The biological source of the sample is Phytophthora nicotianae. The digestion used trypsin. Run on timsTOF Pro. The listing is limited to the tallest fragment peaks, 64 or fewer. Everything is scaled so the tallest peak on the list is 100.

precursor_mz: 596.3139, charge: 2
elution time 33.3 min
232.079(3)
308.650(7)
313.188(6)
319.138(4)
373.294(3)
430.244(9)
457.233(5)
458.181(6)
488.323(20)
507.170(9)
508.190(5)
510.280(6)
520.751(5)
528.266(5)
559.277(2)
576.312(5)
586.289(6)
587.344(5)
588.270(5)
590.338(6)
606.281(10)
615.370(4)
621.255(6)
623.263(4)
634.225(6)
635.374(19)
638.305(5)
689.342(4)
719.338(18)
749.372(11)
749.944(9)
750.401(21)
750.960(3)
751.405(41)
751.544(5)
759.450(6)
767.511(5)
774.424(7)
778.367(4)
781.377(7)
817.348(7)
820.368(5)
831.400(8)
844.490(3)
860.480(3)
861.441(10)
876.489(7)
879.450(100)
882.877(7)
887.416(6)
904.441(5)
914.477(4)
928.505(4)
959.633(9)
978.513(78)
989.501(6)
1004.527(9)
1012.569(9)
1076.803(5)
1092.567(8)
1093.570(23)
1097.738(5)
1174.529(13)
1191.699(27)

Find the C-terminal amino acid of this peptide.
K, that is, lysine.

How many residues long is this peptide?
Number of residues: 10.

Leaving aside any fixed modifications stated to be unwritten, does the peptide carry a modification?
No modification to report.

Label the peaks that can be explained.
635.374: y5, 750.401: y6, 879.450: y7, 978.513: y8, 1092.567: y9, 313.188: b3, 861.441: y7-H2O, 507.170: int EDFD

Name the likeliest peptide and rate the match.
#1 VNVEDFDLLK (prob. 0.98)

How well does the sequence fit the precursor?
Computed m/z 596.3164, giving -4.2 ppm error.

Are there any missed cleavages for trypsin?
It has none.